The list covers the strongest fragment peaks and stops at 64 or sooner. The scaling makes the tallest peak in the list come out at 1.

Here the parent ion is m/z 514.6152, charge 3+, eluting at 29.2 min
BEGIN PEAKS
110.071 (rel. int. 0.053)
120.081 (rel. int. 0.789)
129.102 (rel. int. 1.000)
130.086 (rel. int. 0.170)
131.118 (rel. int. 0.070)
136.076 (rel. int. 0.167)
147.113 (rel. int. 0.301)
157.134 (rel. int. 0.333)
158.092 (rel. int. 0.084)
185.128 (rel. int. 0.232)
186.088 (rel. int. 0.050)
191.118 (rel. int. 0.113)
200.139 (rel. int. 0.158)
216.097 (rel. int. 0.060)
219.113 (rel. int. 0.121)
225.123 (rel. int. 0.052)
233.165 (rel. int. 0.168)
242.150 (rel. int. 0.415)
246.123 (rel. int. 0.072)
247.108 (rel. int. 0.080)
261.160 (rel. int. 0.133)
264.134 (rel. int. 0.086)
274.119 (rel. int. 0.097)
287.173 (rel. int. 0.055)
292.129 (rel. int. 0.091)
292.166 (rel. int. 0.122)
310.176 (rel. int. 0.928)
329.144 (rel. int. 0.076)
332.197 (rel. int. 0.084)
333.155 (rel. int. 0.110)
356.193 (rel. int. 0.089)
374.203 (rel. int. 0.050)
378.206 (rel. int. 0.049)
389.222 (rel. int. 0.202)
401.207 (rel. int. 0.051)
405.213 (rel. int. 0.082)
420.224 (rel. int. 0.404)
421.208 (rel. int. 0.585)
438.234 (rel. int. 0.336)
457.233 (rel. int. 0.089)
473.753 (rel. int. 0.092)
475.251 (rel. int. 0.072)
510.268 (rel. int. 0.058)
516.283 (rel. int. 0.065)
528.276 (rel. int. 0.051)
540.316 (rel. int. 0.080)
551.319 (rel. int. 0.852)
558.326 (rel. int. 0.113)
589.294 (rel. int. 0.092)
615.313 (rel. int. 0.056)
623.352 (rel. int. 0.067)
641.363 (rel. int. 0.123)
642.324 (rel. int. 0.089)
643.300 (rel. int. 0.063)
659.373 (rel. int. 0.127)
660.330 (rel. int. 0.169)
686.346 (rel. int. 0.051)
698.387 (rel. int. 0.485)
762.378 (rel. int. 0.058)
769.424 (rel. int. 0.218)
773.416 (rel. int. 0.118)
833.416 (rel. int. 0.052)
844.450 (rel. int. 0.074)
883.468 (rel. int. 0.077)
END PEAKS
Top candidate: LAKSGTTNAFLQYK
Assignment confidence: confident, 99%
Also possible: none
Chemical formula: C70H112N18O21
Mass error: -0.8 ppm
Measured neutral mass: 1540.824 Da
Annotation:
F immonium: 120.081
y1-H2O: 129.102
y1-NH3: 130.086
Y immonium: 136.076
y1: 147.113
a2: 157.134
internal NA-CO: 158.092
b2: 185.128
internal NA: 186.088
internal AF-CO: 191.118
internal AK: 200.139
internal TN: 216.097
internal AF: 219.113
internal FL-CO: 233.165
internal LQ: 242.150
internal FL: 261.160
internal QY-CO: 264.134
internal AKS: 287.173
internal QY: 292.129
y2-H2O: 292.166
y2: 310.176
internal AFL: 332.197
internal NAF: 333.155
internal KSGT: 374.203
b8-H2O^2: 378.206
internal LQY: 405.213
y3-H2O: 420.224
y3-NH3: 421.208
y3: 438.234
b6-H2O: 540.316
y4: 551.319
b6: 558.326
y11^2: 615.313
b7-H2O: 641.363
b7: 659.373
y5: 698.387
y6: 769.424
b8: 773.416
b9: 844.450
y7: 883.468

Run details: Conditions of this sample: run type: standard. Peptide fragmentation: HCD. The peptides are synthetic standards.